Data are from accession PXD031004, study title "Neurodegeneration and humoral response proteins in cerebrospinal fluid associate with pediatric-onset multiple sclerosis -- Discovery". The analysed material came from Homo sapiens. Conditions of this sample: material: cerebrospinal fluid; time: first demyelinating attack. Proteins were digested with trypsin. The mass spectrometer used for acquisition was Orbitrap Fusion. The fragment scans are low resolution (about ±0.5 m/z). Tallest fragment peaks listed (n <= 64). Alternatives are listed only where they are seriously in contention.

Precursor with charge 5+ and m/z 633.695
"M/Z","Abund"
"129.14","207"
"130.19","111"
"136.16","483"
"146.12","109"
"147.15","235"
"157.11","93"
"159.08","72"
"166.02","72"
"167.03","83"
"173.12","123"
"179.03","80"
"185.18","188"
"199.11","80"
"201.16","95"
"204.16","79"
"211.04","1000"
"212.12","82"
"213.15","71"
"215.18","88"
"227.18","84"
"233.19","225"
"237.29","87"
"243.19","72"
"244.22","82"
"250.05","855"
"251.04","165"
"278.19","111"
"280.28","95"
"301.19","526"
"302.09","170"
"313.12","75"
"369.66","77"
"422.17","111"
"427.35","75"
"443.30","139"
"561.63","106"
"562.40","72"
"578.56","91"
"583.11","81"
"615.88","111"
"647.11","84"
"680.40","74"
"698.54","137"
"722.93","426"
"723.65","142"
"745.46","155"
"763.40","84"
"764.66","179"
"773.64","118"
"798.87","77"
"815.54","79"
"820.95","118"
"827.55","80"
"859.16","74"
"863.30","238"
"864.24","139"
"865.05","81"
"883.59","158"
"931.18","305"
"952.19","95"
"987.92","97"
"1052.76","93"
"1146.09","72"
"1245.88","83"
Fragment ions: {"147.15": "y1 +K", "204.16": "y2 +G", "301.19": "y3 +P", "443.30": "y8++", "615.88": "y11++ +SEE", "680.40": "y12++ +E", "773.64": "y14++ +GE", "883.59": "y16++ +GY", "952.19": "y17++ +H", "931.18": "y25+++", "278.19": "b2 +NY", "129.14": "y1-H2O", "250.05": "a2", "987.92": "y18++ or b26+++", "136.16": "immonium Y"}
Peptide call: NYPSLELDKMAHGYGEESEEERGLEPGK (confidence 0.99)
Chemical formula: C135H206N36O50S | Intensity explained: 36% | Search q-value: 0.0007 | Protein's organism: Homo sapiens | Order taken from the database: N1-Y2, S4-A11, G13-Y14, G15-E16, S18-E20, E21-E25